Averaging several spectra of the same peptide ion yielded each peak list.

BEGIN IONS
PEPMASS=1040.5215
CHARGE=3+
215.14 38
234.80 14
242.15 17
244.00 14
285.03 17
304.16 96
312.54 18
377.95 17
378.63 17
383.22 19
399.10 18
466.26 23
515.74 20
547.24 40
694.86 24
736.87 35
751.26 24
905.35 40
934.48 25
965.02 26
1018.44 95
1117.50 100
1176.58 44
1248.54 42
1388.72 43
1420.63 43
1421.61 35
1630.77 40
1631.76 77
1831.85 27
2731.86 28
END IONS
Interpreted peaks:
304.16,y2 +ER
547.24,y5 +AGD
905.35,y8 +END
1018.44,y9 +I
1117.50,y10 +V
1248.54,y11 +M
1420.63,y13 +TA
1630.77,y15 +PL
215.14,b2 +TI
1176.58,b10
1388.72,b12 +IV
694.86,b12^2+
736.87,b13-NH3^2+
242.15,internal LQ
383.22,internal PLTA
1421.61,y13 isotope
1631.76,y15 isotope
Peptide: TILQMSLDHHIVTPLTAMVIENDAGDER
Confidence: very likely
Bond coverage: 11 of 27; Organism: Mus musculus; Residues whose order the peaks leave open: T1-I2, L3-H10, I11-V12, P14-L15, T16-A17, E21-D23, A24-D26, E27-R28

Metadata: The sample comes from Mus musculus. The data were collected using HCD fragmentation.